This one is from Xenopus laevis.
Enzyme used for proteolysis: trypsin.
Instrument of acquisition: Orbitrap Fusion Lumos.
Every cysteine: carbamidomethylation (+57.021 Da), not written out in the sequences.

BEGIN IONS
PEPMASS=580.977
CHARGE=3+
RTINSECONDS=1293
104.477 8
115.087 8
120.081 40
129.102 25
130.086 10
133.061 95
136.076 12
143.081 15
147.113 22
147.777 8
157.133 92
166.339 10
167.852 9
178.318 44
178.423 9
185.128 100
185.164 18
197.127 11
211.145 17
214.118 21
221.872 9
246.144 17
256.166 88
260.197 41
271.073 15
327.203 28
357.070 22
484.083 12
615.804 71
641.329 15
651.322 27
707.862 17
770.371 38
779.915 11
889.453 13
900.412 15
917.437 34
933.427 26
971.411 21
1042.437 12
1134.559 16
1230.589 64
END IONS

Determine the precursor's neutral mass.
Neutral mass: 1739.909 Da; formula: (m/z − 1.00728) × 3.

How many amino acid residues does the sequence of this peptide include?
Residue count: 16.

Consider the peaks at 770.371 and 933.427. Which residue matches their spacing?
Spacing 163.056 -> tyrosine (Y), residue mass 163.063.

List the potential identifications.
1) LAAALAPSIYEHEDIK [99%]

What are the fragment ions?
internal-AA-CO at 115.09 | y1-H2O at 129.10 | y1-NH3 at 130.09 | imm(Y) at 136.08 | internal-AA at 143.08 | y1 at 147.11 | a2 at 157.13 | b2 at 185.13 | internal-AAA at 214.12 | b3 at 256.17 | y2 at 260.20 | b4 at 327.20 | y10^2 at 615.80 | y5 at 641.33 | y11^2 at 651.32 | y12^2 at 707.86 | y6 at 770.37 | y7 at 933.43 | y10 at 1230.59

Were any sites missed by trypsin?
There are none.

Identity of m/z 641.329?
At m/z 641.329 the ion is y5, which denotes the last 5 residues (HEDIK), charge 1+.

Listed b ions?
b2, b3 and b4.

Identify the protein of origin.
DNA replication licensing factor mcm4-A (mcm4-a, Q5XK83), residues 457 to 472; number of other genes with the same peptide: 2.